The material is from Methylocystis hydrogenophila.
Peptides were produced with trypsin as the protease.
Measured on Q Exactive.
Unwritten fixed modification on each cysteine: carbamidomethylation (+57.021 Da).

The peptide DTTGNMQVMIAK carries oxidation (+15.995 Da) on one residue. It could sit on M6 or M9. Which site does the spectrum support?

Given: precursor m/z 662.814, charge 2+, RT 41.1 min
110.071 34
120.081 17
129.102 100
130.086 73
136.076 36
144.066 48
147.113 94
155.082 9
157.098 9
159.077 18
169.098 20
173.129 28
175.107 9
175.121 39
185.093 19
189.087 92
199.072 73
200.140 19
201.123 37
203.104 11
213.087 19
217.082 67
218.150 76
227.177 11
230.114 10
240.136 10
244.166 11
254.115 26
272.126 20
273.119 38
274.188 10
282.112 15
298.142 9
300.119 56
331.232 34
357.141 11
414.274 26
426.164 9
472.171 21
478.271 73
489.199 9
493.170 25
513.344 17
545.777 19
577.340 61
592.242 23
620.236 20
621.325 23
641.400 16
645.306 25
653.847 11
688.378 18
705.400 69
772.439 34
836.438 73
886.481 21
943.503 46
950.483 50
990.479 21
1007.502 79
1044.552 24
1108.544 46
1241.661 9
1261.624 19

The ions y4 at 478.271, y5 at 577.340 and y6 at 705.400 fit M9 and not M6. site: M9 | peptide: DTTGNMQVM[Oxidation]IAK.

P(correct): 0.99
Marked peaks:
129.102  y1-H2O
130.086  y1-NH3
147.113  y1
159.077  internal-TG
175.107  internal-TT-CO
185.093  internal-TT-H2O
189.087  a2
199.072  b2-H2O
200.140  y2-H2O
201.123  y2-NH3
203.104  internal-TT
217.082  b2
218.150  y2
273.119  internal-TGN
300.119  b3-H2O
331.232  y3
357.141  b4-H2O
414.274  y4-CH4SO
472.171  b5-NH3
478.271  y4
489.199  b5
513.344  y5-CH4SO
545.777  y10-H2O²⁺
577.340  y5
592.242  a6
620.236  b6
641.400  y6-CH4SO
688.378  y6-NH3
705.400  y6
772.439  y7-CH4SO
836.438  y7
886.481  y8-CH4SO
943.503  y9-CH4SO
950.483  y8
990.479  y9-NH3
1007.502  y9
1044.552  y10-CH4SO
1108.544  y10